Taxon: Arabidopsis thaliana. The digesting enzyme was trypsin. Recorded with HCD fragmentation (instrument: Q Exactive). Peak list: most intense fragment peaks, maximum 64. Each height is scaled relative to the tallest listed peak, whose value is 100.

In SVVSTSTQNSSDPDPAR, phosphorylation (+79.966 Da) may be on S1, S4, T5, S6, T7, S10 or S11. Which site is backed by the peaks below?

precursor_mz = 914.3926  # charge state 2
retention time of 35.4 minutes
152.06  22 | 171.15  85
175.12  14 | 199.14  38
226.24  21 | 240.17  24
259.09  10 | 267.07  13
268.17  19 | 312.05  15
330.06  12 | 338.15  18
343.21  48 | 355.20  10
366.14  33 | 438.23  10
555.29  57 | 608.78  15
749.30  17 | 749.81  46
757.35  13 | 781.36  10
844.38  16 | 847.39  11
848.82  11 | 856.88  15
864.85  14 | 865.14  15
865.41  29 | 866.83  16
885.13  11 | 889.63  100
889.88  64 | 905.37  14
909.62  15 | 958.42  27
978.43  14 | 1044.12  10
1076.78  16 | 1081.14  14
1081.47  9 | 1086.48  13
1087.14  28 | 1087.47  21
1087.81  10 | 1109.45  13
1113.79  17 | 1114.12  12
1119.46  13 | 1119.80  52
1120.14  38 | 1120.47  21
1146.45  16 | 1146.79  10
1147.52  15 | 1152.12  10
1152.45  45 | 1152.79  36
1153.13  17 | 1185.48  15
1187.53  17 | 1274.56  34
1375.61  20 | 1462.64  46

Site assignment: S1 (S[Phospho]VVSTSTQNSSDPDPAR). When tested against b(2) at 267.07, b(3) at 366.14 and y(14) at 1462.64, the placement at S1 holds and the placement at S4 does not. S1, not T5, is consistent with b(3) at 366.14, y(13) at 1375.61 and y(14) at 1462.64. The site that agrees with b(3) at 366.14, y(12) at 1274.56 and y(14) at 1462.64 is S1 and not S6.

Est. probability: 99%
Fragment matches:
mz,ion
175.12,y(1)
267.07,b(2)
268.17,b(3)-H3PO4
338.15,a(3)
343.21,y(3)
355.20,b(4)-H3PO4
366.14,b(3)
555.29,y(5)
757.35,y(7)
781.36,y(15)++
844.38,y(8)
865.41,prec-H3PO4++
958.42,y(9)
1086.48,y(10)
1187.53,y(11)
1274.56,y(12)
1375.61,y(13)
1462.64,y(14)